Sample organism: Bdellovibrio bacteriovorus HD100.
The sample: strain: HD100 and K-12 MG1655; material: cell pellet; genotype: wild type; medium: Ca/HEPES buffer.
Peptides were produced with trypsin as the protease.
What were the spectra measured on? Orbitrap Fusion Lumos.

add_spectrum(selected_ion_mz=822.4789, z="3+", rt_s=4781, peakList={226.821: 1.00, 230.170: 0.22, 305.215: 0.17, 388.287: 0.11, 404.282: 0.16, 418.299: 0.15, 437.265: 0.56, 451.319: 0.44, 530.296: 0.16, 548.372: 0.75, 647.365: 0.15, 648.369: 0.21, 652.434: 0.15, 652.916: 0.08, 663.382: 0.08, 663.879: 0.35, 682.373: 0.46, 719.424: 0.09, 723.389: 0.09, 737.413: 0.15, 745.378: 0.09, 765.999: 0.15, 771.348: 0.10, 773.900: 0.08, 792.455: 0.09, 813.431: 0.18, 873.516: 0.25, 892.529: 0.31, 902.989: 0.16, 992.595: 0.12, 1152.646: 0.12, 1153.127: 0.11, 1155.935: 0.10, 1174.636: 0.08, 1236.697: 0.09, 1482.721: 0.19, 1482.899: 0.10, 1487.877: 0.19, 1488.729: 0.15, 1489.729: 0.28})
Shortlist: {"[+304.2071]-VYDPK[+304.2071]DFPAYLPK[+304.2071]": 0.99}
Chemical formula: C100[13C]21H184N18[15N]6O29
Monoisotopic mass: 2464.4188 Da
Precursor mass error: -1.6 ppm
Backbone bonds with an ion: 7 of 12
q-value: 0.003
Species: Bdellovibrio bacteriovorus
Precursor neutral mass: 2464.415 Da
Residues whose order the peaks leave open: Y2-D3, P4-D6, P8-Y10
Marked peaks:
  305.215 intact tag
  404.282 b1
  451.319 y1
  548.372 y2
  663.879 b6(2+)
  682.373 b3
  737.413 b7(2+)
  792.455 internal PK[+304.2071]DF
  892.529 y10(2+)
  902.989 b10(2+)
  1236.697 y8-H2O